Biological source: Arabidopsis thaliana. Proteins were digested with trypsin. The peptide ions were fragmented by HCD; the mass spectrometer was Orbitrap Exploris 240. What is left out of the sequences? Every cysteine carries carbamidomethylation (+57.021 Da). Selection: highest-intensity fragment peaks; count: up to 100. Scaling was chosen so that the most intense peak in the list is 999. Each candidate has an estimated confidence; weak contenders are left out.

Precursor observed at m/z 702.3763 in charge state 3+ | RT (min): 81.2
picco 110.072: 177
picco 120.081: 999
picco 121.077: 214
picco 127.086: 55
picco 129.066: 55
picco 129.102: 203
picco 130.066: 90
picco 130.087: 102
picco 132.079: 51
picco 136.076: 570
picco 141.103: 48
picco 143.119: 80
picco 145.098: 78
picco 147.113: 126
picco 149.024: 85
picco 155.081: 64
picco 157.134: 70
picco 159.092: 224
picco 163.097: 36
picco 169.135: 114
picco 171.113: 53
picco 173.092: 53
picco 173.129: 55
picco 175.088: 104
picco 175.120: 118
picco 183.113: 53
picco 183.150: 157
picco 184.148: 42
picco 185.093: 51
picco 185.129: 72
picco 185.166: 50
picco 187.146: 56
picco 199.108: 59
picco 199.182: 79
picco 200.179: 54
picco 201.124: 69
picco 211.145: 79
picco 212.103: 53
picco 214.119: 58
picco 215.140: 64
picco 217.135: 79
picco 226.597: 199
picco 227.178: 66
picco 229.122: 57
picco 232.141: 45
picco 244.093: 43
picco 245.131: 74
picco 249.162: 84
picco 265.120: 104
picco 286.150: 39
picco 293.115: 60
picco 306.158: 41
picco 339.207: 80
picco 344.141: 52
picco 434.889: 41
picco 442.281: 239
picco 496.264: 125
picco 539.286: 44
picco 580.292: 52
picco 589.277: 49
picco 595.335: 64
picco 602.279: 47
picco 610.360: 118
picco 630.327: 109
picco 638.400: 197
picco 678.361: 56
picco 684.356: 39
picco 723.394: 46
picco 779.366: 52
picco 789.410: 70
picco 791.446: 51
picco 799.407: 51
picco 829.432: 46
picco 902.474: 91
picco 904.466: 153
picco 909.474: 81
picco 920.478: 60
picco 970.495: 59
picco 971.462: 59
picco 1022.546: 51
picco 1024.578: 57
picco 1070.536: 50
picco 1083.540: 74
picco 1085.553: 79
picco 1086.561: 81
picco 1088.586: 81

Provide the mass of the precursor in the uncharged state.
From (m/z − 1.00728) × 3 we get 2104.107 Da.

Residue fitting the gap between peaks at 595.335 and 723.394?
The spacing of 128.059 matches glutamine (Q), whose residue mass is 128.059.

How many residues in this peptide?
The peptide is 17 residues long.

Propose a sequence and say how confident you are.
HNIAELLEYLWQVPSHR (near certain)

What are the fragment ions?
136.076 [Imm-Y], 159.092 [Imm-W], 110.072 [Imm-H], 496.264 [y4], 175.120 [y1], 902.474 [b8-H2O], 909.474 [y7], 1083.540 [b9], 595.335 [y5], 920.478 [b8], 678.361 [b6], 791.446 [b7], 1022.546 [y8], 723.394 [y6]